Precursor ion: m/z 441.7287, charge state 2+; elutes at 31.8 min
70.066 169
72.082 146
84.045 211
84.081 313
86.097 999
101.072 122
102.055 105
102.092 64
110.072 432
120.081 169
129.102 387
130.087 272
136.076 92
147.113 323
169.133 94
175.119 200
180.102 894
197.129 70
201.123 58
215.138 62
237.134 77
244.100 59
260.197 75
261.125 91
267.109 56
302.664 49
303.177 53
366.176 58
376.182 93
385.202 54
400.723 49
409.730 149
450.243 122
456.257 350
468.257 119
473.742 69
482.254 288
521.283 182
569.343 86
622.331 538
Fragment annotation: 84.05 immonium Q-17, 86.10 immonium L/I, 101.07 immonium Q, 120.08 immonium F, 175.12 y(1), 197.13 b(2)-64, 261.13 b(2), 302.66 y(5)-18(2+), 303.18 y(2), 376.18 y(6)-18(2+), 409.73 p-64(2+), 450.24 y(3), 521.28 y(4), 622.33 y(5)
Candidate sequences: {"LM(+15.99)TAFQR": "firm, 99%"}
Mods: oxidation on M2; Calculated mass: 881.4429 Da; Precursor error: -0.1 ppm; Intensity explained: 39%; Protein: Oxidoreductase, NAD-binding, myo-inositol 2-dehydrogenase (Esi_0110_0059, D7FHR9); Location: 142-148; Protein's organism: Ectocarpus siliculosus; Measured neutral mass: 881.443 Da

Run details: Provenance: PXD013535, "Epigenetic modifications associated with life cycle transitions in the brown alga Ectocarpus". Sample species: Ectocarpus siliculosus. The sample was digested using trypsin. Fragmentation by HCD; spectra measured on Q Exactive HF-X.